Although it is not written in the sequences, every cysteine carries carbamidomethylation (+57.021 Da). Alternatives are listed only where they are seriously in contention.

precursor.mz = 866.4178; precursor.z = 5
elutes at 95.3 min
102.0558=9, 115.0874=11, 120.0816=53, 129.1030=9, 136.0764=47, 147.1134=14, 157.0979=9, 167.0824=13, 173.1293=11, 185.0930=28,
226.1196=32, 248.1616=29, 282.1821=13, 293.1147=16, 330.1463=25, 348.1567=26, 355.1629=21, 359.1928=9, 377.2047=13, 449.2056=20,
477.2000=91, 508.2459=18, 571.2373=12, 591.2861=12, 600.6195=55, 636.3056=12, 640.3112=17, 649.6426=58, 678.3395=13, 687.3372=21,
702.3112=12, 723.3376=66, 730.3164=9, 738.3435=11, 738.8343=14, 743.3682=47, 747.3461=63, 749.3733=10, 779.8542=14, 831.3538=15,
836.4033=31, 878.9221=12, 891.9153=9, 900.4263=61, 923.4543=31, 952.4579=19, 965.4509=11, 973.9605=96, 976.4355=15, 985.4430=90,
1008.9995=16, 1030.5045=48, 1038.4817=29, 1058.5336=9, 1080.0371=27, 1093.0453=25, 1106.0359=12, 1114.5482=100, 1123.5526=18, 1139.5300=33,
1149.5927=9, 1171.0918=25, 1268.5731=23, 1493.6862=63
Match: AAYEHFHRGHDHVLQ[Deamidated]FLVSIPSYEPQETDSLSQMETK
Confidence in the match: favoured, 75%
Not ruled out: AAYEHFHR[Deamidated]GHDHVLQFLVSIPSYEPQETDSLSQMETK (outside chance, 25%)
Ion assignments, taking the likeliest candidate: 147.1134 (y_1), 248.1616 (y_2), 377.2047 (y_3), 508.2459 (y_4), 636.3056 (y_5), 723.3376 (y_6), 923.4543 (y_8), 1038.4817 (y_9), 1139.5300 (y_10), 1268.5731 (y_11), 1493.6862 (y_13), 747.3461 (y_13++), 985.4430 (y_17++), 900.4263 (b_15++), 600.6195 (b_15+++), 973.9605 (b_16++), 649.6426 (b_16+++), 1030.5045 (b_17++), 687.3372 (b_17+++), 1080.0371 (b_18++), 1123.5526 (b_19++), 749.3733 (b_19+++), 129.1030 (y_1-H2O), 359.1928 (y_3-H2O), 738.3435 (y_13-H2O++), 738.8343 (y_13-NH3++), 976.4355 (y_17-H2O++), 891.9153 (b_15-NH3++), 965.4509 (b_16-NH3++), 1114.5482 (b_19-H2O++), 1171.0918 (b_20-H2O++), 115.0874 (a_2), 157.0979 (internal-PS-CO), 167.0824 (internal-PS-H2O), 185.0930 (internal-PS), 226.1196 (internal-PQ), 293.1147 (internal-YE), 330.1463 (internal-PSY-H2O), 348.1567 (internal-PSY), 355.1629 (internal-EPQ), 477.2000 (internal-PSYE), 571.2373 (internal-PQETD), 702.3112 (internal-PSYEPQ), 102.0558 (imm E), 120.0816 (imm F), 136.0764 (imm Y)

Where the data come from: The origin of the sample is Homo sapiens. Sample details: material: saliva; clinical group: healthy. Proteins were digested with trypsin. How were the ions fragmented? By HCD.